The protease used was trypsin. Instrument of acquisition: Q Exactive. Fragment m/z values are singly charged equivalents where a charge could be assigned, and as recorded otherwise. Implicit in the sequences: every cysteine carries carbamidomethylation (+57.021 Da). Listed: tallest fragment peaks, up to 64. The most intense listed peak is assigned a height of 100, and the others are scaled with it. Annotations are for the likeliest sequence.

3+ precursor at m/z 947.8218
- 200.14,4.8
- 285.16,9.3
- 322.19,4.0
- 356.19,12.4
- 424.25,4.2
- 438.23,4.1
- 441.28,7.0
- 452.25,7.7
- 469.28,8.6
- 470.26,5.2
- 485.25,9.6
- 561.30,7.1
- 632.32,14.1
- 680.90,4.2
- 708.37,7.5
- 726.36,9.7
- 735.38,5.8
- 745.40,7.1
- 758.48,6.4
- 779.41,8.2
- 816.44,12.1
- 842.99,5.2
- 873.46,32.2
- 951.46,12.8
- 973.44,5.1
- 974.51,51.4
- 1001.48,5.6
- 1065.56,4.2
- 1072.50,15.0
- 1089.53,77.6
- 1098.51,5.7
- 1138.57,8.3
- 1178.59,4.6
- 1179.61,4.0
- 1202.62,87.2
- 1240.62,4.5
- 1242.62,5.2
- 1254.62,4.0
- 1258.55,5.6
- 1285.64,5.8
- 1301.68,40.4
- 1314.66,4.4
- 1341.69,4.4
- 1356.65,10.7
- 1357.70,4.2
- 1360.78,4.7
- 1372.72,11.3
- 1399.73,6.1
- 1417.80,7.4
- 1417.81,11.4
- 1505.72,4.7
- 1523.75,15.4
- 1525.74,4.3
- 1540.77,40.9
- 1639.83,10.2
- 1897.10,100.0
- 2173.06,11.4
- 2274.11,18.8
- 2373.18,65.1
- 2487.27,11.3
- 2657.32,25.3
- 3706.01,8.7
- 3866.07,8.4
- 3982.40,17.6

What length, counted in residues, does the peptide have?
Residues: 26.

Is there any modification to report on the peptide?
Modifications to report: none.

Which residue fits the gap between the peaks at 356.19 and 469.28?
Difference 113.09, in line with leucine or isoleucine (L/I) (residue mass 113.08).

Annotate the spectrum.
322.19 (y2) | 485.25 (y3) | 632.32 (y4) | 745.40 (y5) | 816.44 (y6) | 873.46 (y7) | 974.51 (y8) | 1089.53 (y9) | 1202.62 (y10) | 1301.68 (y11) | 1372.72 (y12) | 2173.06 (y19) | 2274.11 (y20) | 2373.18 (y21) | 2657.32 (y24) | 356.19 (b4) | 469.28 (b5) | 1240.62 (b12) | 1341.69 (b13) | 1540.77 (b15) | 1639.83 (b16) | 1072.50 (y9-NH3) | 1178.59 (y21-NH3++) | 452.25 (b5-NH3) | 726.36 (b14-H2O++) | 1523.75 (b15-NH3) | 441.28 (a5) | 285.16 (int IGN)

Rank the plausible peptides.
{"AIGNIVTGRDDQTQAVIDTGALFYFR": "almost certain, 99%"}

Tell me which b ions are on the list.
b4, b5, b12, b13, b15 and b16.

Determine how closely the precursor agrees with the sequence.
Computed m/z 947.8225, giving -0.8 ppm error.